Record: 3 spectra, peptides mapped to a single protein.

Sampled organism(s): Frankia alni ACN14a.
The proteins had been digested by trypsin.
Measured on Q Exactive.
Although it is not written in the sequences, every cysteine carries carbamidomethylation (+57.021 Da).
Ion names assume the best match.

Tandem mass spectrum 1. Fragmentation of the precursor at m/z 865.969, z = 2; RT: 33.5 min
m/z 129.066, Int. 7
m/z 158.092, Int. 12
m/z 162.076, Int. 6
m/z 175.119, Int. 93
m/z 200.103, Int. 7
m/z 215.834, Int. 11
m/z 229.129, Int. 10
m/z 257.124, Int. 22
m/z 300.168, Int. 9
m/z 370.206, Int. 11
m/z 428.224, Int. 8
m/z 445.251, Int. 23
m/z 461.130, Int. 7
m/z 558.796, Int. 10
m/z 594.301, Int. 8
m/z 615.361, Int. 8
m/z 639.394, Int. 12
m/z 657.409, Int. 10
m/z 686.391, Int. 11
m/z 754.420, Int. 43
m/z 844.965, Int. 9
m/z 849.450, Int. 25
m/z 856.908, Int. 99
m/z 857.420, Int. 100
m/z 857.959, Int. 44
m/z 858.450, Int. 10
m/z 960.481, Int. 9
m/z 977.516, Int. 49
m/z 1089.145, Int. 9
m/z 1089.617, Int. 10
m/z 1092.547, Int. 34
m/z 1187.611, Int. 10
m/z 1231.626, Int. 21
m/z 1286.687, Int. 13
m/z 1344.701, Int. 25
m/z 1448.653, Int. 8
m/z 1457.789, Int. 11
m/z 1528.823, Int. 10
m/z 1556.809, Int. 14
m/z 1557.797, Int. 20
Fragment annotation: [(175.119, "y1"), (445.251, "y5"), (615.361, "y7"), (686.391, "y8"), (849.450, "y9"), (977.516, "y10"), (1092.547, "y11"), (129.066, "b2"), (257.124, "b3"), (370.206, "b4"), (639.394, "b6"), (754.420, "b7"), (558.796, "b10++"), (1187.611, "b11"), (594.301, "b11++"), (1286.687, "b12"), (1556.809, "b16"), (158.092, "y1-NH3"), (300.168, "y3-NH3"), (428.224, "y5-NH3"), (960.481, "y10-NH3"), (1231.626, "y12-NH3"), (1344.701, "y13-NH3"), (1457.789, "y14-NH3"), (229.129, "a3"), (1528.823, "a16"), (200.103, "int. GAA")]
Best hit: AGQLLRDQYAAVGAAAR
Confidence: 99%
Could also be: none

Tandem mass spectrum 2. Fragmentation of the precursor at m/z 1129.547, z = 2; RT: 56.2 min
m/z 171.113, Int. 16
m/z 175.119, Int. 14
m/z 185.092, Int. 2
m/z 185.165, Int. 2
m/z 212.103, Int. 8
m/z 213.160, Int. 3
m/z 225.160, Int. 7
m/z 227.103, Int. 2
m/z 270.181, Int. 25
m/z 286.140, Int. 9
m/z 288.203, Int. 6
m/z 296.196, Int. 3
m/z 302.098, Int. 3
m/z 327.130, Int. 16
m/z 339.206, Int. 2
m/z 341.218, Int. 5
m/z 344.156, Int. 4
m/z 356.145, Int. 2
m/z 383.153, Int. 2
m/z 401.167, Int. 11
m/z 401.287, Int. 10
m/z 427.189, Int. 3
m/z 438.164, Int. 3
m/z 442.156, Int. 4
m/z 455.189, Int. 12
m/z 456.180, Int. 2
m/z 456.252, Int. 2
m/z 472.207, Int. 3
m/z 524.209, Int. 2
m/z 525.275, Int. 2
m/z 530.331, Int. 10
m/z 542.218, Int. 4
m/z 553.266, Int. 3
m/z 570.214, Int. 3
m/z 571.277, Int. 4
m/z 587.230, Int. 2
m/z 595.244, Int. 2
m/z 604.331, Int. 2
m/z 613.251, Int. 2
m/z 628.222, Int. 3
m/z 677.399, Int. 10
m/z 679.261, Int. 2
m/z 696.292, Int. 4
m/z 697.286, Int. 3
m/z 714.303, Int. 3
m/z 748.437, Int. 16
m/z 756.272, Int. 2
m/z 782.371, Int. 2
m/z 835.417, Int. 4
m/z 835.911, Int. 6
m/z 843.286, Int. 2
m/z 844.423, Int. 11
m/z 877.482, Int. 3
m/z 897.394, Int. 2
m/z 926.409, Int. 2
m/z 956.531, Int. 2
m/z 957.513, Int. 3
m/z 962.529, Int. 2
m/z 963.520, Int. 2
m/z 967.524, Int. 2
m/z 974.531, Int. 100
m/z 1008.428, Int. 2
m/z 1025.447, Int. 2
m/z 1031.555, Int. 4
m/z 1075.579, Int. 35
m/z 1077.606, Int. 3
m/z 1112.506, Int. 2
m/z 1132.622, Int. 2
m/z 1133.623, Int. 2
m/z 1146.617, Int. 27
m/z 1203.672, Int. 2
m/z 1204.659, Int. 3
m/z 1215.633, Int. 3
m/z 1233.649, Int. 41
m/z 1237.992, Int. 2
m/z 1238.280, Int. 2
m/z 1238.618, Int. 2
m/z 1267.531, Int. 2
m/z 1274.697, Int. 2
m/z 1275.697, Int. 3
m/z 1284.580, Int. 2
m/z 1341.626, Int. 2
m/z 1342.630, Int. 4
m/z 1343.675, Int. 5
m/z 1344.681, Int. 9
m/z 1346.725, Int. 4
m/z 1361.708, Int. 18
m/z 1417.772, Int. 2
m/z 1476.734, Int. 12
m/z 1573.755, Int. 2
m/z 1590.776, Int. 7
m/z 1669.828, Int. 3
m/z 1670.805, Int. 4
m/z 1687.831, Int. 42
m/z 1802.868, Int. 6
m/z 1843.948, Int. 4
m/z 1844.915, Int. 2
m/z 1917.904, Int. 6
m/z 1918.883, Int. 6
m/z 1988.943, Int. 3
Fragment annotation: [(175.119, "y1"), (288.203, "y2"), (401.287, "y3"), (530.331, "y4"), (677.399, "y5"), (748.437, "y6"), (877.482, "y7"), (974.531, "y8"), (1075.579, "y9"), (1146.617, "y10"), (1233.649, "y11"), (1361.708, "y12"), (1476.734, "y13"), (1590.776, "y14"), (1687.831, "y15"), (844.423, "y15++"), (1802.868, "y16"), (171.113, "b2"), (270.181, "b3"), (341.218, "b4"), (571.277, "b6"), (782.371, "b8"), (897.394, "b9"), (1025.447, "b10"), (1284.580, "b13"), (957.513, "y8-NH3"), (1215.633, "y11-H2O"), (1344.681, "y12-NH3"), (1573.755, "y14-NH3"), (1669.828, "y15-H2O"), (1670.805, "y15-NH3"), (835.417, "y15-H2O++"), (835.911, "y15-NH3++"), (553.266, "b6-H2O"), (1008.428, "b10-NH3"), (185.165, "int. LV-CO"), (212.103, "int. PN"), (213.160, "int. LV"), (227.103, "int. PE"), (286.140, "int. VAD"), (302.098, "int. ADD"), (327.130, "int. DPN"), (401.167, "int. VADD"), (442.156, "int. DDPN"), (455.189, "int. PNDQ"), (542.218, "int. PNDQS")]
Best hit: GLVADDPNDQSATPEAFELLR
Confidence: 99%
Could also be: none

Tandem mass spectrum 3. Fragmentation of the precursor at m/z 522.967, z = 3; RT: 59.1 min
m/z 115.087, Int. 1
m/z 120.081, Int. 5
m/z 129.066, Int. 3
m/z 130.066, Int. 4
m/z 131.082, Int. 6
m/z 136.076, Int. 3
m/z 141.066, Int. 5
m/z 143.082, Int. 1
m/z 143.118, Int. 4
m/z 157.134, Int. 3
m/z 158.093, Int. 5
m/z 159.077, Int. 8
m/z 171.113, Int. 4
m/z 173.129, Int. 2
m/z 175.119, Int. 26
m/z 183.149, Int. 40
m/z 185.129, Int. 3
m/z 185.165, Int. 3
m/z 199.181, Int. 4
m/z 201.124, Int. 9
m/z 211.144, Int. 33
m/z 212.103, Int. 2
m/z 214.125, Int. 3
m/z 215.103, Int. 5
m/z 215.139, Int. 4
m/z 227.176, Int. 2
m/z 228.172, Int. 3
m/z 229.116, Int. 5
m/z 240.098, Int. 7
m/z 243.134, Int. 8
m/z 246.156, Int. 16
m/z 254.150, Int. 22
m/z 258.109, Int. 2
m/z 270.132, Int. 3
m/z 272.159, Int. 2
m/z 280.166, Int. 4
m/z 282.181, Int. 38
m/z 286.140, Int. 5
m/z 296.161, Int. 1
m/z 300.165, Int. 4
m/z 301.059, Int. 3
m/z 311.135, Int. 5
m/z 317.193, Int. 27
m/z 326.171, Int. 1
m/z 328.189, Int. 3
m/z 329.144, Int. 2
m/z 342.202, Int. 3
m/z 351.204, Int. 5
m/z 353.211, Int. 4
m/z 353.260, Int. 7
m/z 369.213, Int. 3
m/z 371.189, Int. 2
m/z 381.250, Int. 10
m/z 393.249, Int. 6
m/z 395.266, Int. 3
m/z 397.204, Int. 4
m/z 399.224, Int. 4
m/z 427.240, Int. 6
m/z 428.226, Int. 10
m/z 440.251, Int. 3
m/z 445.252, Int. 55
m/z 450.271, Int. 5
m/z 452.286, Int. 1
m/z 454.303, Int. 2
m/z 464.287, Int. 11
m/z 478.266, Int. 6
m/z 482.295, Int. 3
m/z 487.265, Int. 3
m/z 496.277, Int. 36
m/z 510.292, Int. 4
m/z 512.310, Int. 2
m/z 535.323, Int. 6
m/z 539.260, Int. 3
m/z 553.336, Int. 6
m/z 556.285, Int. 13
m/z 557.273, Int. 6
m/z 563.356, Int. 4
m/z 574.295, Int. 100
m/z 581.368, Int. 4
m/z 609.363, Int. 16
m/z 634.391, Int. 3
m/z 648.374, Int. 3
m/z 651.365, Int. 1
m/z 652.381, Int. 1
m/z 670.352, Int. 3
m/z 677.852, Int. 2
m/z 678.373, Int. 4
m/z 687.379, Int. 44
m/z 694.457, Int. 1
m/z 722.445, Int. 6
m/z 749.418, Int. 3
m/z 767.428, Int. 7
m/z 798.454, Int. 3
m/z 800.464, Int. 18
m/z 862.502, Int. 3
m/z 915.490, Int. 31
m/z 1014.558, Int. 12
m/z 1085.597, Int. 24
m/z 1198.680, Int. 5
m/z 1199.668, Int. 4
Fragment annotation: [(175.119, "y1"), (246.156, "y2"), (317.193, "y3"), (445.252, "y4"), (574.295, "y5"), (687.379, "y6"), (800.464, "y7"), (915.490, "y8"), (1014.558, "y9"), (1085.597, "y10"), (1198.680, "y11"), (648.374, "y12++"), (159.077, "b2"), (272.159, "b3"), (369.213, "b4"), (482.295, "b5"), (553.336, "b6"), (767.428, "b8"), (158.093, "y1-NH3"), (300.165, "y3-NH3"), (427.240, "y4-H2O"), (428.226, "y4-NH3"), (556.285, "y5-H2O"), (557.273, "y5-NH3"), (670.352, "y6-NH3"), (141.066, "b2-H2O"), (254.150, "b3-H2O"), (351.204, "b4-H2O"), (464.287, "b5-H2O"), (535.323, "b6-H2O"), (634.391, "b7-H2O"), (749.418, "b8-H2O"), (862.502, "b9-H2O"), (131.082, "a2"), (454.303, "a5"), (115.087, "int. AA-CO"), (143.082, "int. AA"), (143.118, "int. AV-CO"), (157.134, "int. LA-CO"), (171.113, "int. AV"), (173.129, "int. SL-CO"), (183.149, "int. LP-CO"), (185.129, "int. LA"), (199.181, "int. LL-CO"), (201.124, "int. SL"), (211.144, "int. LP"), (215.103, "int. VD"), (215.139, "int. LE-CO"), (227.176, "int. LL"), (229.116, "int. DL"), (240.098, "int. EQ-H2O"), (243.134, "int. LE"), (258.109, "int. EQ"), (282.181, "int. PLA"), (286.140, "int. AVD"), (311.135, "int. EQA-H2O"), (328.189, "int. VDL"), (329.144, "int. EQA"), (342.202, "int. DLL"), (381.250, "int. PLAV"), (395.266, "int. LPLA"), (399.224, "int. LAVD"), (496.277, "int. PLAVD"), (609.363, "int. PLAVDL")]
Best hit: ASLPLAVDLLEQAAR
Confidence: 99%
Could also be: none

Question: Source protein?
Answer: Serine/threonine protein phosphatase (FRAAL0280, Q0RTY8).

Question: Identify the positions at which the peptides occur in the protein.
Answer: GLVADDPNDQSATPEAFELLR (71-91), AGQLLRDQYAAVGAAAR (659-675), ASLPLAVDLLEQAAR (676-690).

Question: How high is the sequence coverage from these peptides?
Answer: 6% of the sequence (53 out of 900 residues).